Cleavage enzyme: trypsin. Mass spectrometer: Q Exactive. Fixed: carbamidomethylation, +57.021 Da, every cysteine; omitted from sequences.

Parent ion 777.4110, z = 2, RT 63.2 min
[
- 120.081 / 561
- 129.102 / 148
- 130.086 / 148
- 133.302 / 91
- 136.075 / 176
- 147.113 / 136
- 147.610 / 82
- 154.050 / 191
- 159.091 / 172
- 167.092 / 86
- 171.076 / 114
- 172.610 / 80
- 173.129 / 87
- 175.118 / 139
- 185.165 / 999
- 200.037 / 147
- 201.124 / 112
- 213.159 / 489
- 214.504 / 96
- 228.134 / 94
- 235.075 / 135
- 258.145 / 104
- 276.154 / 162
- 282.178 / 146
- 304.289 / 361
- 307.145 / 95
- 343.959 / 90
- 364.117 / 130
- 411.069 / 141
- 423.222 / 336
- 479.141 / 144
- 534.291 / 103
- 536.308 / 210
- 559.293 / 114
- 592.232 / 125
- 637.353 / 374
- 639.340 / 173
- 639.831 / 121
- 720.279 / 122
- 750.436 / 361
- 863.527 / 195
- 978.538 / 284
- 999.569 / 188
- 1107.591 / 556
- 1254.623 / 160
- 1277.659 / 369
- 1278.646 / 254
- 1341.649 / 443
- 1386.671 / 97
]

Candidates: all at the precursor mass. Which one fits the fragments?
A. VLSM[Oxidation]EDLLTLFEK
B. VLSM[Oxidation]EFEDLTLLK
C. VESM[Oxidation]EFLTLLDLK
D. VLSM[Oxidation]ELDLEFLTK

A, which is VLSM[Oxidation]EDLLTLFEK.

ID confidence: firm
Fragment matches: 120.081 = immonium F, 129.102 = y1-18, 130.086 = y1-17, 147.113 = y1, 173.129 = LS-28 internal, 185.165 = a2, 201.124 = LS internal, 213.159 = b2, 235.075 = SM[Oxidation] internal, 258.145 = y2-18, 276.154 = y2, 282.178 = b3-18, 364.117 = SM[Oxidation]E internal, 423.222 = y3, 479.141 = SM[Oxidation]ED internal, 536.308 = y4, 637.353 = y5, 750.436 = y6, 863.527 = y7, 978.538 = y8, 1107.591 = y9, 1254.623 = y10, 1277.659 = y11-64, 1278.646 = b11, 1341.649 = y11